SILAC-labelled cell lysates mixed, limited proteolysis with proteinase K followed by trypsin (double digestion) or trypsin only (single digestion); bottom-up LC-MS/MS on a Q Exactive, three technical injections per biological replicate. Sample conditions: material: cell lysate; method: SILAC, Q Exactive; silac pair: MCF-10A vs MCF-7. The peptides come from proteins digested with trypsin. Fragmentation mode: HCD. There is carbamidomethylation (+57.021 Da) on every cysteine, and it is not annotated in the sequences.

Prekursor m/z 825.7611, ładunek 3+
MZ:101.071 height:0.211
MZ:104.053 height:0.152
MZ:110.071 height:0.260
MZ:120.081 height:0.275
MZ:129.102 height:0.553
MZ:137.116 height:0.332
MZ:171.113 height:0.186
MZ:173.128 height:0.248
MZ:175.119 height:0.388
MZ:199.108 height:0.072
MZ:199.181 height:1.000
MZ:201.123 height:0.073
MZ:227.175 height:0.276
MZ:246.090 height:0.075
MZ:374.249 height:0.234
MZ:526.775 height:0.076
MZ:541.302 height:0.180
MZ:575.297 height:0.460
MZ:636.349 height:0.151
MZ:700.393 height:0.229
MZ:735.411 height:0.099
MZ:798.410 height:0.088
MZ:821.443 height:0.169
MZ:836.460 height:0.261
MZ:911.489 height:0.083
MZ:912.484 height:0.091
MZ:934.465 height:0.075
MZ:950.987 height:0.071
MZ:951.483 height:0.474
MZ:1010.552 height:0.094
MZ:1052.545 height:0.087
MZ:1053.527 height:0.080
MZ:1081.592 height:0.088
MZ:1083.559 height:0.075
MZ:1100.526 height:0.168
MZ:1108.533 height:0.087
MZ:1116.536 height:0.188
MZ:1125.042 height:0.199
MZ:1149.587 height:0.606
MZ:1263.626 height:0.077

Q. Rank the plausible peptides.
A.
1. LIGDAAKNQVAMNPTN(+0.98)TVFDAKR [near certain, 99%]

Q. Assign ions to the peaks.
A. imm. Q at 101.071, imm. M at 104.053, imm. F at 120.081, internal IG at 171.113, internal TV-CO at 173.128, y1 at 175.119, internal PT at 199.108, a2 at 199.181, internal TV at 201.123, b2 at 227.175, internal MN at 246.090, y3 at 374.249, y9^2 at 526.775, b6 at 541.302, y10^2 at 575.297, y5 at 636.349, y6 at 735.411, y7 at 836.460, b9 at 911.489, b9+i at 912.484, y8-NH3 at 934.465, y8 at 951.483, b10 at 1010.552, y9 at 1052.545, b11 at 1081.592, y21-NH3^2 at 1116.536, y21^2 at 1125.042, y10 at 1149.587, y11 at 1263.626